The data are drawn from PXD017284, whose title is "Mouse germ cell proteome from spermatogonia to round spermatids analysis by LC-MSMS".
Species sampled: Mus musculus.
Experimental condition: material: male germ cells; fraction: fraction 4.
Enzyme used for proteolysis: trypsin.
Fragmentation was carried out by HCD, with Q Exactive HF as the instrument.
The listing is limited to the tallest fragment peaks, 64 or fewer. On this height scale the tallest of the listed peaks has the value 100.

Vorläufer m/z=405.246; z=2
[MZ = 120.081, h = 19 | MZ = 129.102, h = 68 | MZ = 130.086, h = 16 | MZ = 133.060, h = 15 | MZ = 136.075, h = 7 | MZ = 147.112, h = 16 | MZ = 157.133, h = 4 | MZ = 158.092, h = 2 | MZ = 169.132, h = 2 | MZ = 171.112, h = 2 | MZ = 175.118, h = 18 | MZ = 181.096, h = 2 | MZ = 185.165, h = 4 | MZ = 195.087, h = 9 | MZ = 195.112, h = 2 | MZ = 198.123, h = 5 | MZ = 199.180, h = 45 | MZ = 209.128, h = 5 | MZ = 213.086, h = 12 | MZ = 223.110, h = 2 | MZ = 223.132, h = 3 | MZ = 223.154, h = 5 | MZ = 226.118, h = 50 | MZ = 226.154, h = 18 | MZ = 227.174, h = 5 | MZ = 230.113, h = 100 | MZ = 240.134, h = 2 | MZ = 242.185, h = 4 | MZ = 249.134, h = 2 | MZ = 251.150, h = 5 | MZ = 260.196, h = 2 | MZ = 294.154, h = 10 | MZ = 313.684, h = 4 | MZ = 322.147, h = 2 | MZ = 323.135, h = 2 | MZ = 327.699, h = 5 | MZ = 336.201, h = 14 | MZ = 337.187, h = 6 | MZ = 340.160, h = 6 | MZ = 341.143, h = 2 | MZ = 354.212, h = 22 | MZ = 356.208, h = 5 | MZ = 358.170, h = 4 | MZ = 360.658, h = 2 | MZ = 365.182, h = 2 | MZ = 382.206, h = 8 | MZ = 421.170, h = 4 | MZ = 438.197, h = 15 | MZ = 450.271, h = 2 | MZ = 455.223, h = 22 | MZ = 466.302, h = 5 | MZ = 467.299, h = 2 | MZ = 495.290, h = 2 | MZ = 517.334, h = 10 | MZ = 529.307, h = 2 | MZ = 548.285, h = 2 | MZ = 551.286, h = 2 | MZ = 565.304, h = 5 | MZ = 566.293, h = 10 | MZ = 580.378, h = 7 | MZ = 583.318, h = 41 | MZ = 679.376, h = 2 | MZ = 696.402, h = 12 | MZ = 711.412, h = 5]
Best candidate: LLKPQPN
Est. probability: 99%
Modified residues: none; Explained intensity: 58%; Bond coverage: 6 of 6; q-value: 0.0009; Source protein: Translocation protein SEC63 homolog (Sec63, Q8VHE0); Taxon: Mus musculus; Measured neutral mass: 808.477 Da; Cleavage: one end was not made by the enzyme; Stretches of unproven order: none
Annotated peaks: 133.060 [y_1] | 230.113 [y_2] | 358.170 [y_3] | 455.223 [y_4] | 583.318 [y_5] | 696.402 [y_6] | 227.174 [b_2] | 580.378 [b_5] | 213.086 [y_2-NH3] | 340.160 [y_3-H2O] | 341.143 [y_3-NH3] | 438.197 [y_4-NH3] | 566.293 [y_5-NH3] | 679.376 [y_6-NH3] | 199.180 [a_2] | 198.123 [PQ-CO internal] | 226.118 [PQ internal] | 226.154 [KP internal] | 242.185 [LK internal] | 354.212 [KPQ internal] | 467.299 [LKPQ internal]